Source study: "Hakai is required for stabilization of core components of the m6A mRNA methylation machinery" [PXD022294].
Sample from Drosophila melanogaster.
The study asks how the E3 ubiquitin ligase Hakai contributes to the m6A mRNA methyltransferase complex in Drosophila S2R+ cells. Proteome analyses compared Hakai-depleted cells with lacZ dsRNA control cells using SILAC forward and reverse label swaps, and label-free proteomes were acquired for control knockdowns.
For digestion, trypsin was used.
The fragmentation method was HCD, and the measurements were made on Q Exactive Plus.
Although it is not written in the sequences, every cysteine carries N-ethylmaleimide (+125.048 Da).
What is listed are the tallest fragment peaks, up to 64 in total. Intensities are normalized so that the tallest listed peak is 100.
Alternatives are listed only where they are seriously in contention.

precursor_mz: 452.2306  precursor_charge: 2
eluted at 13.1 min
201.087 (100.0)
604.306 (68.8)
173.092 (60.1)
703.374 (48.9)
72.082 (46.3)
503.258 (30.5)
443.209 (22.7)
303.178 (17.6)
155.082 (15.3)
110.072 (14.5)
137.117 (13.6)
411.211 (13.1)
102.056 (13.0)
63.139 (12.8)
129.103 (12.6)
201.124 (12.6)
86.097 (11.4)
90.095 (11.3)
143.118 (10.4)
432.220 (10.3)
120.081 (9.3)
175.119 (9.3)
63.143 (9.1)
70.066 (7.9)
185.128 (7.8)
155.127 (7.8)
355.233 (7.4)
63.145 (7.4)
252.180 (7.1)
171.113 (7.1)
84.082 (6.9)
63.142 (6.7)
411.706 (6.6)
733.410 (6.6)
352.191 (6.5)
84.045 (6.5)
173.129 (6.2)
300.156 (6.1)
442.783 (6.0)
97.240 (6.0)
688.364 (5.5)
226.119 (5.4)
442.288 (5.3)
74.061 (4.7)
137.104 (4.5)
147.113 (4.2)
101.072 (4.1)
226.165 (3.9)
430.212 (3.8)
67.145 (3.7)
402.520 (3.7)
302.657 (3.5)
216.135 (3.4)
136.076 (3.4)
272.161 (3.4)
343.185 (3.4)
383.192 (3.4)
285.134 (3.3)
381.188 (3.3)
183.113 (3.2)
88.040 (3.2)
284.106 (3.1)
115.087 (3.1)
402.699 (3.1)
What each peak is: [(72.08, "Imm-V"), (74.06, "Imm-T"), (84.05, "Imm-E-H2O"), (101.07, "Imm-Q"), (102.06, "Imm-E"), (173.09, "a2"), (173.13, "internal VT-CO"), (175.12, "y1"), (183.11, "internal VT-H2O"), (201.09, "b2"), (201.12, "internal VT"), (272.16, "a3"), (300.16, "b3"), (302.66, "y5++"), (303.18, "y2"), (343.19, "y6-H2O++"), (352.19, "y6++"), (383.19, "b4-H2O"), (432.22, "y3"), (503.26, "y4"), (604.31, "y5"), (703.37, "y6")]
Best match: AEVTAEQR
Est. probability: 99%
Other possibilities: none in contention
Error: +1.0 ppm | Source protein: Tubulin-specific chaperone E (Tbce, A1Z6J5) | Stretches of unproven order: A1-E2